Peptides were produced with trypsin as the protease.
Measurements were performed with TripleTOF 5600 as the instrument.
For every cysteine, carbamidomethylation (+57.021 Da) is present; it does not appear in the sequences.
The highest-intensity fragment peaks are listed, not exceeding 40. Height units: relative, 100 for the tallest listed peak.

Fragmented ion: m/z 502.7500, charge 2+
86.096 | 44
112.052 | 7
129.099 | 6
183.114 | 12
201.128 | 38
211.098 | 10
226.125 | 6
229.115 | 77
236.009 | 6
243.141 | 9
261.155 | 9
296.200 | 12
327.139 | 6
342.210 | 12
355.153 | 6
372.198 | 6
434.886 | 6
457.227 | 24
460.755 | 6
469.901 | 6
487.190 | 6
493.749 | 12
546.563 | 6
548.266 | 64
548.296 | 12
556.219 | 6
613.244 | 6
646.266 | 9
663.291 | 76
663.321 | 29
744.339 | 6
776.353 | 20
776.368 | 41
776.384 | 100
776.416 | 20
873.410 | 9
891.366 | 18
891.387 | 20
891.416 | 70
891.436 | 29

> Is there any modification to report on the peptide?
The answer is no.

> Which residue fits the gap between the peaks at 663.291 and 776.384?
gap=113.093; residue=leucine or isoleucine (L/I); residue mass=113.084

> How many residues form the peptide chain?
It has 9 residues.

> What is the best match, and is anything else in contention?
- IDLDGTENK, probability 98%

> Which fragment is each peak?
776.384 y7, 229.115 b2, 663.291 y6, 548.266 y5, 86.096 imm. L/I, 457.227 b4, 493.749 precursor-H2O^2+, 261.155 y2, 646.266 y6-NH3, 744.339 b7

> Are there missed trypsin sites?
It has none.